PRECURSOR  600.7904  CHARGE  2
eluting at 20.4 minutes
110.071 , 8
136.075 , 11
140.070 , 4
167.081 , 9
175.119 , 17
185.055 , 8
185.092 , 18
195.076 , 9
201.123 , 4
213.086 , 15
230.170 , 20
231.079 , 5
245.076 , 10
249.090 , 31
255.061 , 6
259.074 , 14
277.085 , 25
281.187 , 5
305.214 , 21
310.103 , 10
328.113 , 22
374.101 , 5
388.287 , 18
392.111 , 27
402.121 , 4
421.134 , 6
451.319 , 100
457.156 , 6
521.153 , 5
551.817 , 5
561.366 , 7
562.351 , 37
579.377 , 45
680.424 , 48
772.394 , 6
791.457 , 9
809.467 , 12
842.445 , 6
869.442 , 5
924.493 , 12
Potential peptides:
* M[Oxidation]EDETQK[TMTpro] (0.99)
Calculated monoisotopic mass: 1199.5665 Da
Precursor error: -0.2 ppm
Cleavages seen: 5 of 6
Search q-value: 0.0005
From protein: Phosphatidylinositol transfer protein beta isoform (Pitpnb, P53811)
Location: 246-252
Protein's organism: Mus musculus
Measured neutral mass: 1199.566 Da
Order not shown by the fragments: M1-E2
Ion assignments: 451.32 = y1+ | 579.38 = y2+ | 680.42 = y3+ | 809.47 = y4+ | 924.49 = y5+ | 277.09 = b2+ | 392.11 = b3+ | 521.15 = b4+ | 561.37 = y2-H2O+ | 562.35 = y2-NH3+ | 791.46 = y4-H2O+ | 213.09 = b2-CH4SO+ | 259.07 = b2-H2O+ | 328.11 = b3-CH4SO+ | 374.10 = b3-H2O+ | 457.16 = b4-CH4SO+ | 249.09 = a2+ | 245.08 = int ED | 305.21 = intact tag

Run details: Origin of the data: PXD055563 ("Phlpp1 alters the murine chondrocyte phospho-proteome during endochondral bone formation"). This sample is of Mus musculus origin. Sample details: material: chondrocytes; extract: total protein (unenriched); fraction: 11. The peptides result from digestion with trypsin. Instrument = Orbitrap Fusion Lumos.